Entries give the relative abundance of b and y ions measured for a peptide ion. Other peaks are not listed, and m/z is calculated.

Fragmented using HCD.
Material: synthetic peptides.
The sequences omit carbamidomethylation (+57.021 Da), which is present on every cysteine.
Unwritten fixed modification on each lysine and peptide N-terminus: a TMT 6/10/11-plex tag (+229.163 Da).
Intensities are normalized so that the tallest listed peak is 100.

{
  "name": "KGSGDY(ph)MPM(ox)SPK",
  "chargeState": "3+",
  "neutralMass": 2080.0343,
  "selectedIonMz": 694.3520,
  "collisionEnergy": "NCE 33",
  "peaks": [
  {"MZ": 237.17, "rel": 3, "assignment": "y2^2"},
  {"MZ": 280.68, "rel": 2, "assignment": "y3^2"},
  {"MZ": 294.22, "rel": 7, "assignment": "b1^2"},
  {"MZ": 322.73, "rel": 7, "assignment": "b2^2"},
  {"MZ": 354.20, "rel": 2, "assignment": "y4^2"},
  {"MZ": 366.24, "rel": 12, "assignment": "b3^2"},
  {"MZ": 376.28, "rel": 14, "assignment": "y1"},
  {"MZ": 394.76, "rel": 8, "assignment": "b4^2"},
  {"MZ": 402.73, "rel": 71, "assignment": "y5^2"},
  {"MZ": 452.27, "rel": 100, "assignment": "b5^2"},
  {"MZ": 468.25, "rel": 5, "assignment": "y6^2"},
  {"MZ": 473.33, "rel": 64, "assignment": "y2"},
  {"MZ": 560.36, "rel": 35, "assignment": "y3"},
  {"MZ": 573.78, "rel": 51, "assignment": "b6^2"},
  {"MZ": 587.43, "rel": 4, "assignment": "b1"},
  {"MZ": 639.30, "rel": 99, "assignment": "b7^2"},
  {"MZ": 687.83, "rel": 9, "assignment": "b8^2"},
  {"MZ": 707.40, "rel": 6, "assignment": "y4"},
  {"MZ": 761.35, "rel": 9, "assignment": "b9^2"},
  {"MZ": 804.45, "rel": 20, "assignment": "y5"},
  {"MZ": 804.86, "rel": 2, "assignment": "b10^2"},
  {"MZ": 903.53, "rel": 3, "assignment": "b5"},
  {"MZ": 935.49, "rel": 1, "assignment": "y6"},
  {"MZ": 1146.56, "rel": 2, "assignment": "b6"},
  {"MZ": 1178.52, "rel": 2, "assignment": "y7"},
  {"MZ": 1277.60, "rel": 5, "assignment": "b7"}
]
}

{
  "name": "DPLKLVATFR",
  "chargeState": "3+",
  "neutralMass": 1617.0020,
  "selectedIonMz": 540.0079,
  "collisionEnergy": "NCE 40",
  "peaks": [
  {"MZ": 175.12, "rel": 50, "assignment": "y1"},
  {"MZ": 322.19, "rel": 5, "assignment": "y2"},
  {"MZ": 345.20, "rel": 100, "assignment": "b1"},
  {"MZ": 423.24, "rel": 3, "assignment": "y3"},
  {"MZ": 442.25, "rel": 3, "assignment": "b2"},
  {"MZ": 456.80, "rel": 37, "assignment": "b4^2"},
  {"MZ": 494.27, "rel": 8, "assignment": "y4"},
  {"MZ": 513.34, "rel": 39, "assignment": "b5^2"},
  {"MZ": 532.34, "rel": 6, "assignment": "y7^2"},
  {"MZ": 555.33, "rel": 3, "assignment": "b3"},
  {"MZ": 562.88, "rel": 30, "assignment": "b6^2"},
  {"MZ": 588.89, "rel": 3, "assignment": "y8^2"},
  {"MZ": 593.34, "rel": 6, "assignment": "y5"},
  {"MZ": 598.39, "rel": 25, "assignment": "b7^2"},
  {"MZ": 637.41, "rel": 98, "assignment": "y9^2"},
  {"MZ": 648.92, "rel": 14, "assignment": "b8^2"},
  {"MZ": 706.42, "rel": 6, "assignment": "y6"},
  {"MZ": 722.45, "rel": 6, "assignment": "b9^2"}
]
}

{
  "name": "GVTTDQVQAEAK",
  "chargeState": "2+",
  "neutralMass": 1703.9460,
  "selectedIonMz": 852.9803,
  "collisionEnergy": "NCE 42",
  "peaks": [
  {"MZ": 287.19, "rel": 74, "assignment": "b1"},
  {"MZ": 376.28, "rel": 64, "assignment": "y1"},
  {"MZ": 386.26, "rel": 63, "assignment": "b2"},
  {"MZ": 447.31, "rel": 67, "assignment": "y2"},
  {"MZ": 487.31, "rel": 35, "assignment": "b3"},
  {"MZ": 576.36, "rel": 25, "assignment": "y3"},
  {"MZ": 588.36, "rel": 14, "assignment": "b4"},
  {"MZ": 647.39, "rel": 30, "assignment": "y4"},
  {"MZ": 703.38, "rel": 100, "assignment": "b5"},
  {"MZ": 775.45, "rel": 21, "assignment": "y5"},
  {"MZ": 831.44, "rel": 55, "assignment": "b6"},
  {"MZ": 874.52, "rel": 11, "assignment": "y6"},
  {"MZ": 930.51, "rel": 22, "assignment": "b7"},
  {"MZ": 1002.58, "rel": 9, "assignment": "y7"},
  {"MZ": 1058.57, "rel": 17, "assignment": "b8"},
  {"MZ": 1117.61, "rel": 4, "assignment": "y8"},
  {"MZ": 1129.61, "rel": 8, "assignment": "b9"},
  {"MZ": 1218.65, "rel": 2, "assignment": "y9"},
  {"MZ": 1258.65, "rel": 7, "assignment": "b10"},
  {"MZ": 1319.70, "rel": 3, "assignment": "y10"},
  {"MZ": 1329.68, "rel": 2, "assignment": "b11"}
]
}